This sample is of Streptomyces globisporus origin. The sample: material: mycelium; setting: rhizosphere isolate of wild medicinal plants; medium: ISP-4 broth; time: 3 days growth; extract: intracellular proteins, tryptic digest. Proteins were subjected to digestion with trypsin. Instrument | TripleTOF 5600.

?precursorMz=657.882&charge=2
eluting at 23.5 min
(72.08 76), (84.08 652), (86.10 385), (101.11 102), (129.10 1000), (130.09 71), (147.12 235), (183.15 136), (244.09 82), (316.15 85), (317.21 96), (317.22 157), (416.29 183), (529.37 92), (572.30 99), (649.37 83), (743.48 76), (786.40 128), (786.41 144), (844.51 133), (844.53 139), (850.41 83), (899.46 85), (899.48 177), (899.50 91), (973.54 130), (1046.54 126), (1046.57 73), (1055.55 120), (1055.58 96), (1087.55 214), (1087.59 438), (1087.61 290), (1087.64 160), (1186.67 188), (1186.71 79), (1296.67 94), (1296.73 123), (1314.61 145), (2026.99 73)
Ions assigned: immonium V 72.08 | immonium K-NH3 84.08 | immonium L/I 86.10 | a(1) 101.11 | y(1)-H2O 129.10 | y(1)-NH3 130.09 | y(1) 147.12 | y(3) 317.22 | y(4) 416.29 | y(5) 529.37 | b(5) 572.30 | prec-NH3²⁺ 649.37 | b(7) 786.40 | y(8) 844.51 | b(8) 899.48 | y(9) 973.54 | b(10) 1055.58 | y(10) 1087.59 | y(11) 1186.67
Proposed peptides:
1. KVNETVDIVGIK	almost certain, 99%
Modifications: none
Molecular formula: C58H103N15O19
Monoisotopic mass: 1313.7555 Da
Bond coverage: 10 of 11
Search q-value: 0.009
Protein: Elongation factor Tu (tuf, A0ABN8UYK9)
Residues: 240-251
Specificity: one end was not made by the enzyme